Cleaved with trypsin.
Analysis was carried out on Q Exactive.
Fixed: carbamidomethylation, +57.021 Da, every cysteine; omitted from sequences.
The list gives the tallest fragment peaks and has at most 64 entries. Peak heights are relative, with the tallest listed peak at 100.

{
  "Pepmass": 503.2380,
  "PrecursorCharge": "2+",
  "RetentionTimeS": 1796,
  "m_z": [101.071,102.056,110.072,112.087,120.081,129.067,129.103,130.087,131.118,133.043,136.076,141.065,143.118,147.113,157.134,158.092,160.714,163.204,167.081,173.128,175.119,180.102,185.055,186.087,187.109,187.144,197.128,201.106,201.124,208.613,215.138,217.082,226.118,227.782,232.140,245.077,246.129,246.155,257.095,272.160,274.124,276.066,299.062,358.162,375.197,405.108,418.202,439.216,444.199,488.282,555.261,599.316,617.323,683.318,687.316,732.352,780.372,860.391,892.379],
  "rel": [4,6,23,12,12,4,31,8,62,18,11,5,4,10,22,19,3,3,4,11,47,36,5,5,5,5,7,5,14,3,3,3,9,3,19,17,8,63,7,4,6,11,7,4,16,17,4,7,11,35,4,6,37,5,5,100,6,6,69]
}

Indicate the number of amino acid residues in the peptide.
8 residues.

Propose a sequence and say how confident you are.
1) LCDEIEAR (firm)

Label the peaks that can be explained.
732.352 y6; 892.379 y7; 246.155 y2; 175.119 y1; 617.323 y5; 488.282 y4; 158.092 y1-17; 133.043 imm(C(cam)); 245.077 internal-DE; 405.108 internal-CDE; 375.197 y3; 112.087 imm(R-17); 276.066 internal-CD; 246.129 a2; 274.124 b2; 599.316 y5-18; 102.056 imm(E); 358.162 y6-17^2+; 217.082 internal-DE-28

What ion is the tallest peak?
The m/z 732.352 peak is y6, meaning the last 6 residues (DEIEAR), charge 1+.